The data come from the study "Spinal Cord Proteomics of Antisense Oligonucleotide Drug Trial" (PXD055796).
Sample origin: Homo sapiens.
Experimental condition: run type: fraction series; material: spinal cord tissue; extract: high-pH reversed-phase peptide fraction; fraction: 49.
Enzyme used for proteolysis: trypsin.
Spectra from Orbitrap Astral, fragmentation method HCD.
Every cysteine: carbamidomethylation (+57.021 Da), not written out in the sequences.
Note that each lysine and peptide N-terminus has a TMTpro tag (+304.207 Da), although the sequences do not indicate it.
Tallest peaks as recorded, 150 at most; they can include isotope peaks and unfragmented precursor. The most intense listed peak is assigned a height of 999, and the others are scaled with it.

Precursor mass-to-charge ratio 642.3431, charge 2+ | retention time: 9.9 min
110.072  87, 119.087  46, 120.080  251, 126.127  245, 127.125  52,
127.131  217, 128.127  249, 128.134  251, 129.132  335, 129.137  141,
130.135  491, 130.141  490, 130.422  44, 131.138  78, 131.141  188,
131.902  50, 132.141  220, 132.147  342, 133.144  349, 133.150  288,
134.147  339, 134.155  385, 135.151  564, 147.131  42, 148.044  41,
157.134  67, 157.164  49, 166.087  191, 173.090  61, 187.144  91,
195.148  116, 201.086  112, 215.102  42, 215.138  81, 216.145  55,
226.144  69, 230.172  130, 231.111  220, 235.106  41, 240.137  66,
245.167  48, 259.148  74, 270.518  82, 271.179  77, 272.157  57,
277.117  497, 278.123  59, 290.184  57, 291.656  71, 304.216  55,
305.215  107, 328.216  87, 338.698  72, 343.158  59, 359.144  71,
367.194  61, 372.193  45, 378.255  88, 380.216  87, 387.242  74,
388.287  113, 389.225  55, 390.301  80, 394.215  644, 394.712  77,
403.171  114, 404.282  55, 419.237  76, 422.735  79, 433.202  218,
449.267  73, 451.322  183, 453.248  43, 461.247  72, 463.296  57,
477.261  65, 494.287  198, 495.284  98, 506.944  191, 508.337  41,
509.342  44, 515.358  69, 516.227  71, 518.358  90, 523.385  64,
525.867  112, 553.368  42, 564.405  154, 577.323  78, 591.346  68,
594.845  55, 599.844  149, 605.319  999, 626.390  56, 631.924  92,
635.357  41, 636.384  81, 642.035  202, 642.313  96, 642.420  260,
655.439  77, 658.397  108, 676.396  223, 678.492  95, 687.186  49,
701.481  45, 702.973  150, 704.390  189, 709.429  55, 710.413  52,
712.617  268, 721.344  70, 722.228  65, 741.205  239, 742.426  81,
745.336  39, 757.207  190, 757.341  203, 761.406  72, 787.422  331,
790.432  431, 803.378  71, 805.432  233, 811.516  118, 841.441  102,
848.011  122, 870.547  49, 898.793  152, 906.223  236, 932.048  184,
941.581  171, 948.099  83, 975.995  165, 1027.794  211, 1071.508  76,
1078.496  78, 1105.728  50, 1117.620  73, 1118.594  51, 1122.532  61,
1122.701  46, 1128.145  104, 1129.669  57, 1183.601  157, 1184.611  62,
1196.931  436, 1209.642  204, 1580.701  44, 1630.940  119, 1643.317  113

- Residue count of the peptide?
  9 residues long.

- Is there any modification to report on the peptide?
  None.

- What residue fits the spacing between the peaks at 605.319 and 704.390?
  That is a gap of 99.071, so it matches valine (V) (residue mass 99.068).

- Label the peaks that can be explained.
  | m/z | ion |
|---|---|
| 166.09 | y1 +F |
| 477.26 | b2 +DG |
| 605.32 | b3 +Q |
| 704.39 | b4 +V |
| 805.43 | b5 +T |
| 1118.59 | b8 +LAE |
| 277.12 | y2-H2O |
| 461.25 | y4-H2O |
| 787.42 | b5-H2O |
| 449.27 | a2 |
| 577.32 | a3 |
| 676.40 | a4 |
| 120.08 | immonium F |
| 305.22 | intact tag |
| 126.13 | reporter ion |
| 127.13 | reporter ion |
| 127.13 | reporter ion |
| 128.13 | reporter ion |
| 128.13 | reporter ion |
| 129.13 | reporter ion |
| 129.14 | reporter ion |
| 130.14 | reporter ion |
| 130.14 | reporter ion |
| 131.14 | reporter ion |
| 131.14 | reporter ion |
| 132.14 | reporter ion |
| 132.15 | reporter ion |
| 133.14 | reporter ion |
| 133.15 | reporter ion |
| 134.15 | reporter ion |
| 134.16 | reporter ion |
| 135.15 | reporter ion |
| 278.12 | y2-H2O+i |

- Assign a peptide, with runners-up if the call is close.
  DGQVTLAEF [high]